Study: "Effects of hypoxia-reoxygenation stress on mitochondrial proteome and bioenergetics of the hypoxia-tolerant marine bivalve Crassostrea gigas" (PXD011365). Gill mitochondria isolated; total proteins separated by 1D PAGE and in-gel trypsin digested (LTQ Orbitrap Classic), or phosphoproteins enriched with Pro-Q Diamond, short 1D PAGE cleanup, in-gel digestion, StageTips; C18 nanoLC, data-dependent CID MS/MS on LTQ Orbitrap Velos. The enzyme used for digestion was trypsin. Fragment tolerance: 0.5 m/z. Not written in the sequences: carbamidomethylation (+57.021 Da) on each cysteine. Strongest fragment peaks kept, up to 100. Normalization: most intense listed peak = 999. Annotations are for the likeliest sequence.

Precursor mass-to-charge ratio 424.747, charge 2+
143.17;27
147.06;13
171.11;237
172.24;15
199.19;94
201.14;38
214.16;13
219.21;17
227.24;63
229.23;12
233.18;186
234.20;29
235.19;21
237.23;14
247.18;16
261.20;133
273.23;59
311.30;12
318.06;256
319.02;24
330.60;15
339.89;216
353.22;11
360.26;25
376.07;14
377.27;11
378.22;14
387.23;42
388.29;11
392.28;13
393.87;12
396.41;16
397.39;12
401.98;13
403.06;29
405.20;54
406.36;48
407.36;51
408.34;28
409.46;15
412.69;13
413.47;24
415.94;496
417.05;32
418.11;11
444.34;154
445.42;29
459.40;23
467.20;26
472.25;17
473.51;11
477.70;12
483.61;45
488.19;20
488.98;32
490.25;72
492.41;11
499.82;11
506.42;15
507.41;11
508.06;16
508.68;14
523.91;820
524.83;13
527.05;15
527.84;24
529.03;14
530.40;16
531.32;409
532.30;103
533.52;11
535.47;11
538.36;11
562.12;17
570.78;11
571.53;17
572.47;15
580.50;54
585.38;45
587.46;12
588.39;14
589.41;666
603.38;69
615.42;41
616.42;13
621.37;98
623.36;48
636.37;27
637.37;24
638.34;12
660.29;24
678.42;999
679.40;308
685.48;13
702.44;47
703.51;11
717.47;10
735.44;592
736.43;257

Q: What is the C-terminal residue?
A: It is lysine (K).

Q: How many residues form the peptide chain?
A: The peptide is 8 residues long.

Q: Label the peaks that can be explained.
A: 678.42 y6; 735.44 y7; 415.94 parent-H2O(2+); 531.32 y5; 679.40 y6 isotope; 736.43 y7 isotope; 318.06 b3; 171.11 b2; 339.89 y6(2+); 444.34 y4; 532.30 y5 isotope; 405.20 b4; 702.44 b7; 387.23 b4-H2O; 615.42 b6; 445.42 y4 isotope; 143.17 a2; 660.29 y6-H2O; 616.42 b6 isotope; 388.29 b4-H2O isotope; 703.51 b7 isotope

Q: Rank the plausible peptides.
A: {"LGFSPLSK": 0.99}

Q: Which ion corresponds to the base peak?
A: The identity of the m/z 678.42 peak is y6: the last 6 residues (FSPLSK), charge 1+.

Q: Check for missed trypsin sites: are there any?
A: Count: 0.

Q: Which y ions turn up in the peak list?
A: y4, y5, y6 and y7.